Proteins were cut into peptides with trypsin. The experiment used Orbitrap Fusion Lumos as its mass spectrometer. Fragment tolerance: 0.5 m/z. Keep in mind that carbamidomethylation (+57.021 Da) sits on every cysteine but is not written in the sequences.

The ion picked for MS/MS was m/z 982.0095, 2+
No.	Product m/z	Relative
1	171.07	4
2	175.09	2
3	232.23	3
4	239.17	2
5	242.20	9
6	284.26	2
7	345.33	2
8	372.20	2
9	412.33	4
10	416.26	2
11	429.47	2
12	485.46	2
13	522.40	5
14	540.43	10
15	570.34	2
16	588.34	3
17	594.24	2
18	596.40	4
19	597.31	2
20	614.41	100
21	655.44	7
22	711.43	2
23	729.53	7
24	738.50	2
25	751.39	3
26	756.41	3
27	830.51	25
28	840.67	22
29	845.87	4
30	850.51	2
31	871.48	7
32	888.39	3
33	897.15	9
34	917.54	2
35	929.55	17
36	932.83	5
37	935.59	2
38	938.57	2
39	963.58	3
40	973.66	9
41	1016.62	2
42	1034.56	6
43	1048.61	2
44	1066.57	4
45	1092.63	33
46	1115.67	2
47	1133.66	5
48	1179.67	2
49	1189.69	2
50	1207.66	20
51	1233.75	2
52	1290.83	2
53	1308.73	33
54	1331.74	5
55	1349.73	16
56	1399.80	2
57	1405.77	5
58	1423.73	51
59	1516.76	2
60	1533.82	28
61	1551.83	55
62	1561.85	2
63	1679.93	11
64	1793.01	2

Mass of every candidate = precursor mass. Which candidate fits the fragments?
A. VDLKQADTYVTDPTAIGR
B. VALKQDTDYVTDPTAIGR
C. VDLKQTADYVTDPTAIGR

Best fit: B

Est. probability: 0.99
Identified fragments: 171.07 b2, 175.09 y1, 232.23 y2, 284.26 b3, 345.33 y3, 412.33 b4, 416.26 y4, 522.40 b5-H2O, 540.43 b5, 596.40 y6-H2O, 614.41 y6, 655.44 b6, 711.43 y7-H2O, 729.53 y7, 738.50 b7-H2O, 756.41 b7, 830.51 y8, 840.67 y15(2+), 871.48 b8, 897.15 y16(2+), 929.55 y9, 932.83 y17(2+), 1016.62 b9-H2O, 1034.56 b9, 1092.63 y10, 1115.67 b10-H2O, 1133.66 b10, 1189.69 y11-H2O, 1207.66 y11, 1290.83 y12-H2O, 1308.73 y12, 1331.74 b12-H2O, 1349.73 b12, 1405.77 y13-H2O, 1423.73 y13, 1533.82 y14-H2O, 1551.83 y14, 1679.93 y15, 1793.01 y16